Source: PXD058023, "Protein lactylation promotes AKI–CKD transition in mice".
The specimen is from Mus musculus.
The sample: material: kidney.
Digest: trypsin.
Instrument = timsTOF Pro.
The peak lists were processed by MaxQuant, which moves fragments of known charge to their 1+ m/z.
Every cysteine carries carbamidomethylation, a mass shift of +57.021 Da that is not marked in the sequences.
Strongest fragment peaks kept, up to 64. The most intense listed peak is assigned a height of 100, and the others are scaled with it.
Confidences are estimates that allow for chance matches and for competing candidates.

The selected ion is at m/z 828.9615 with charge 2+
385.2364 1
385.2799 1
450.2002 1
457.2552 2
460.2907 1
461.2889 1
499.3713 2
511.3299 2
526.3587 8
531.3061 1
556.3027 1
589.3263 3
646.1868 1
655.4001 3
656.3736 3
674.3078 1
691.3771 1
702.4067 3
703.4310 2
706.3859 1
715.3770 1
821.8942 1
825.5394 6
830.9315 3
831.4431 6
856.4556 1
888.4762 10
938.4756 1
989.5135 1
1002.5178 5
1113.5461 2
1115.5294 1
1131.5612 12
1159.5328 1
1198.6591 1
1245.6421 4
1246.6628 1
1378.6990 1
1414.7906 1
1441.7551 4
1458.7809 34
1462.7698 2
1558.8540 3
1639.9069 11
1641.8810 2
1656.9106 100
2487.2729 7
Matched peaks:
460.2907 → y4
589.3263 → y5
702.4067 → y6
888.4762 → y8
1002.5178 → y9
1131.5612 → y10
1458.7809 → y12
526.3587 → b4
655.4001 → b5
706.3859 → b12^2
1113.5461 → y10-H2O
1441.7551 → y12-NH3
938.4756 → b8-NH3
385.2799 → a3
1656.9106 → parent
Possible peptides: {"VVK[hydroxyisobutyryl]LENGEIETIAR": "90%"}
Modifications: hydroxyisobutyrylation on K3; Molecular formula: C72H125N19O25; Monoisotopic mass: 1655.9094 Da; Explained intensity: 71%; Bond coverage: 8 of 13; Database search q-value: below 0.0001; Protein match: Adipocyte plasma membrane-associated protein (Apmap, Q9D7N9); Location: 120-133; Observed mass: 1655.908 Da; Residues the ladder does not order: K3-L4, G7-E8, T11-I12, A13-R14